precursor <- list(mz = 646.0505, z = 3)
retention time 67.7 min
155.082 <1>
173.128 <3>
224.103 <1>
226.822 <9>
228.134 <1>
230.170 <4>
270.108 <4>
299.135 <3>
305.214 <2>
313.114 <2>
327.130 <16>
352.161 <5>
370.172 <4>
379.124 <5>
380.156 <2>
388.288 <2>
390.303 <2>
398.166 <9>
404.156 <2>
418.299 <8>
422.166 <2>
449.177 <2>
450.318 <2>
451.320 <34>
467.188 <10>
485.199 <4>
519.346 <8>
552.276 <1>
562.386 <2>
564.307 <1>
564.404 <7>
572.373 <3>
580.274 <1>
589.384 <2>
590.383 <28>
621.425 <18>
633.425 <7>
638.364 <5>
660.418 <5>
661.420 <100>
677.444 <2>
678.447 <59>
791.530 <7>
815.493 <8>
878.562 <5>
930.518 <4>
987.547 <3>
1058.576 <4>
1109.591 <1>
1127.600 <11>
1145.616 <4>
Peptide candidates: {"[TMTpro]-LTAAPGN[Deamidated]GASIGGLK[TMTpro]": 0.99}
Modified residues: a TMTpro tag on the N-terminus, deamidation on N7 and a TMTpro tag on K15; Matched intensity: 84%; Backbone bonds with an ion: 13 of 14; Measured neutral mass: 1935.130 Da; Order taken from the database: P5-G6
Peak labels: 661.42 = b4; 678.45 = y4; 451.32 = y1; 590.38 = b3; 621.43 = y3; 327.13 = PGN[Deamidated]G internal; 1127.60 = b10-H2O; 398.17 = PGN[Deamidated]GA internal; 418.30 = b1; 815.49 = b6; 519.35 = b2; 564.40 = y2; 633.43 = a4; 791.53 = y5; 878.56 = y6; 638.36 = y11^2; 270.11 = PGN[Deamidated] internal; 1058.58 = b9; 930.52 = b7; 485.20 = PGN[Deamidated]GAS internal; 1145.62 = b10; 987.55 = b8; 572.37 = b3-H2O; 390.30 = a1; 305.21 = tag ion; 562.39 = a3; 155.08 = PG internal; 228.13 = IGG internal

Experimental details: For digestion, trypsin was used. The instrument used was Orbitrap Fusion Lumos.